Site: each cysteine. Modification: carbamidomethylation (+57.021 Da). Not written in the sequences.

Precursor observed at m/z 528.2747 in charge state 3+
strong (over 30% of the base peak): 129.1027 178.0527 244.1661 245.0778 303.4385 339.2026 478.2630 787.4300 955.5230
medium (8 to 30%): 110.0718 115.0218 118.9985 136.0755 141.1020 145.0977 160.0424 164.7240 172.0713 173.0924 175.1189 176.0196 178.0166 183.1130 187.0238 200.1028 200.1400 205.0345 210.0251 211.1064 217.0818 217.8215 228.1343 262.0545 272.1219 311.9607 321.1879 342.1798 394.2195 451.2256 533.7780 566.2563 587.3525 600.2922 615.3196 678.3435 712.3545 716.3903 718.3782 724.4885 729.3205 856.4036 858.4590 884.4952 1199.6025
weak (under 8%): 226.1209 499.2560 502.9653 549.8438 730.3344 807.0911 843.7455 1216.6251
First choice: LNGVDEPAAESKQPK 99%
Mods: none | Monoisotopic mass: 1581.7999 Da | Error: +1.5 ppm | Matched intensity: 48% | Cleavages seen: 9 of 14 | Source protein: Uncharacterized protein, isoform A (Dvir\GJ14769, B4MEJ1) | Protein positions: 737-751 | Precursor neutral mass: 1581.802 Da
Fragment matches:
129.1027  y1-H2O
200.1400  a2
211.1064  b2-NH3
228.1343  b2
244.1661  y2
272.1219  int. GVD
394.2195  y7++
478.2630  y9++
499.2560  b5
533.7780  y10-H2O++
587.3525  y5
600.2922  y11++
678.3435  y13++
716.3903  y6
787.4300  y7
858.4590  y8
955.5230  y9
1199.6025  y11

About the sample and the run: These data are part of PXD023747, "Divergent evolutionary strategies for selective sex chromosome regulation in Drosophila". The origin of the sample is Drosophila virilis. FLAG pull-down; on-bead trypsin digestion, reduction, alkylation, desalting; Ultimate 3000 nanoLC, 15 cm ReproSil C18-AQ column, 50-min acetonitrile gradient; Q Exactive HF, data-dependent top-10 acquisition, label-free. Recorded for this sample: treatment: FLAG pull-down of MSL2vir-FLAG; extract: anti-FLAG affinity purification, on-bead tryptic digest. The protein sample was treated with trypsin for digestion. Precursors were fragmented using HCD; instrument: Q Exactive HF.